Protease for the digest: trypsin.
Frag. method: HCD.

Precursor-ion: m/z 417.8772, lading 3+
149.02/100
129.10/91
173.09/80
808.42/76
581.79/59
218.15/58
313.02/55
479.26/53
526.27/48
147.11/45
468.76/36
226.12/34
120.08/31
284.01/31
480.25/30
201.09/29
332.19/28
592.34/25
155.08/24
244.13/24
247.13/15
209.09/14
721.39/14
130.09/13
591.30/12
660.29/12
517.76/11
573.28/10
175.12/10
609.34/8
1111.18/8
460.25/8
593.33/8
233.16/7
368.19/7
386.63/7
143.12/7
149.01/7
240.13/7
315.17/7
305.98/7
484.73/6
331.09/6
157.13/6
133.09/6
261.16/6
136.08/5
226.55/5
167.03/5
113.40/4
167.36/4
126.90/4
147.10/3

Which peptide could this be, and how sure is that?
{"AEDKSQ(deam)LFNAK": 0.99}

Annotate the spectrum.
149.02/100 [?]
129.10/91 [y1-18]
173.09/80 [a2]
808.42/76 [y7]
581.79/59 [y10-18^2+]
218.15/58 [y2]
313.02/55 [?]
479.26/53 [y4]
526.27/48 [y9^2+]
147.11/45 [y1]
468.76/36 [y8^2+]
226.12/34 [?]
120.08/31 [imm. F]
284.01/31 [?]
480.25/30 [?]
201.09/29 [b2]
332.19/28 [y3]
592.34/25 [y5]
155.08/24 [?]
244.13/24 [int(DK)]
247.13/15 [?]
209.09/14 [?]
721.39/14 [?]
130.09/13 [y1-17]
591.30/12 [?]
660.29/12 [b6]
517.76/11 [y9-17^2+]
573.28/10 [?]
175.12/10 [?]
609.34/8 [?]
1111.18/8 [?]
460.25/8 [?]
593.33/8 [?]
233.16/7 [int(LF-28)]
368.19/7 [?]
386.63/7 [?]
143.12/7 [?]
149.01/7 [?]
240.13/7 [y4^2+]
315.17/7 [y3-17]
305.98/7 [?]
484.73/6 [?]
331.09/6 [?]
157.13/6 [?]
133.09/6 [?]
261.16/6 [int(LF)]
136.08/5 [?]
226.55/5 [?]
167.03/5 [?]
113.40/4 [?]
167.36/4 [?]
126.90/4 [?]
147.10/3 [?]

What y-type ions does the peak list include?
y1, y2, y3, y4, y5, y7, y8 and y9.

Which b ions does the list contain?
b2 and b6.

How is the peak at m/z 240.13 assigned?
At m/z 240.13 the ion is y4^2+, which denotes the last 4 residues (FNAK), charge 2+.

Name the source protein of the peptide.
Protein FAM171B (FAM171B, Q6P995), residues 421 to 431.